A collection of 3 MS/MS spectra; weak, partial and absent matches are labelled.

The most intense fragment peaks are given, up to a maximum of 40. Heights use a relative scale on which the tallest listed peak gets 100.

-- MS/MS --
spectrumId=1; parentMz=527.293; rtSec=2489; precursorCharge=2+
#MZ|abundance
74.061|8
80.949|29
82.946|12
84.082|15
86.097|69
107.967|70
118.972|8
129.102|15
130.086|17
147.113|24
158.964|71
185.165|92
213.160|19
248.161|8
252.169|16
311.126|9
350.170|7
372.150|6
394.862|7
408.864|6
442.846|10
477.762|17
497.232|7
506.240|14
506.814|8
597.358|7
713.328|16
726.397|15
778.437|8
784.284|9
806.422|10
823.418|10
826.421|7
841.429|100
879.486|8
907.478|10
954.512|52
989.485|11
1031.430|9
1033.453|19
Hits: {"VLDELTLTK plus a sodium ion in place of a proton (+21.982 Da), site not determined": "very likely"}
Protein's organism: Homo sapiens
Fragment ions: 74.061 = immonium T; 84.082 = immonium K-NH3; 86.097 = immonium L/I; 129.102 = y1-H2O; 130.086 = y1-NH3; 147.113 = y1; 185.165 = a2; 213.160 = b2; 248.161 = y2; 350.170 = b3; 477.762 = y8²⁺; 778.437 = a7; 806.422 = b7; 823.418 = y7-H2O; 841.429 = y7; 879.486 = a8; 907.478 = b8; 954.512 = y8

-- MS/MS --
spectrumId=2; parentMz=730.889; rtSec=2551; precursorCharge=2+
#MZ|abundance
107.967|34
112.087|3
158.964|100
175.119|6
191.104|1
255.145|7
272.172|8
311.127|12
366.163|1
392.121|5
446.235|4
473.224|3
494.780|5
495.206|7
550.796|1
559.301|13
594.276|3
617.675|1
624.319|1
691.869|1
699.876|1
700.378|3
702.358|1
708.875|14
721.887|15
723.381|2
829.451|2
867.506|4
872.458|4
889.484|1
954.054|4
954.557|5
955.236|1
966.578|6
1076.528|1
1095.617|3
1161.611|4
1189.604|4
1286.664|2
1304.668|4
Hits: {"LTEEVPLGQSIPR and a sodium ion in place of a proton (+21.982 Da), position not fixed by the fragments": "very likely"}
Protein's organism: Homo sapiens
Fragment ions: 112.087 = immonium R-NH3; 175.119 = y1; 255.145 = y2-NH3; 272.172 = y2; 366.163 = b3; 495.206 = b4; 594.276 = b5; 721.887 = precursor-H2O²⁺; 867.506 = y8; 966.578 = y9; 1076.528 = b10; 1095.617 = y10; 1161.611 = a11; 1189.604 = b11; 1286.664 = b12

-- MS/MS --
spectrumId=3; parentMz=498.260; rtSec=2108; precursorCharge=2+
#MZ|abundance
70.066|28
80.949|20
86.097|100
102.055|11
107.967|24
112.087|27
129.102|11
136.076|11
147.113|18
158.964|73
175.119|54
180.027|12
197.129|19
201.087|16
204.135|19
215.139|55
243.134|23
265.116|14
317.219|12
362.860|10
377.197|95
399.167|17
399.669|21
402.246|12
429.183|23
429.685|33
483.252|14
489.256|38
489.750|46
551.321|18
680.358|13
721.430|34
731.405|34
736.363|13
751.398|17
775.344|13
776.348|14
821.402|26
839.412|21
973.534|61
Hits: no reliable match

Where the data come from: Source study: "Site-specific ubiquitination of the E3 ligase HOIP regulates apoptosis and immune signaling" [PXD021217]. Sample origin: Homo sapiens. Linear TUBE pulldown from HEK293T lysates, SDS-PAGE with silver staining, HOIP band and above excised, in-gel trypsin digestion; nanoLC C18 1 h gradient on Q Exactive Plus, data-dependent top12 HCD. The sample was digested using trypsin. Fragmented by HCD.